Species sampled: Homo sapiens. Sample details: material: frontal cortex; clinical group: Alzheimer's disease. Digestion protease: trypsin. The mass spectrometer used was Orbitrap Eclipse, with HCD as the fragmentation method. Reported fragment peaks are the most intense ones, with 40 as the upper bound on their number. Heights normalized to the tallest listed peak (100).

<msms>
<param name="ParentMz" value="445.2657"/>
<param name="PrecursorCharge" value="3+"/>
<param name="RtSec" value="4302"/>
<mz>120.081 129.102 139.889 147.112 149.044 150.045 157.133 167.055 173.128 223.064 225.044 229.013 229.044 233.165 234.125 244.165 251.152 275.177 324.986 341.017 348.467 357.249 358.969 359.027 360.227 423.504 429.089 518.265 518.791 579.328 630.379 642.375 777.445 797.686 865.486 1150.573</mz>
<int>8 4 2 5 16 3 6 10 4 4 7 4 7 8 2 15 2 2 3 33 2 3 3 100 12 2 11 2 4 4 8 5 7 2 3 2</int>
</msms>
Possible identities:
1) ALIHGSIGDILPK - 0.90
Elemental formula: C61H104N16O17
Error: -0.9 ppm
Intensity explained: 14%
From protein: E3 ubiquitin-protein ligase TRIM37 (TRIM37, O94972)
Position in protein: 812-824
Protein's organism: Homo sapiens
Order not fixed by the main ion series: A1-I3, H4-S6, G8-I10
Peak identities:
mz,ion
244.165,y2
157.133,a2
147.112,y1
642.375,y6
579.328,b6
518.791,y10^2
129.102,y1-18
357.249,y3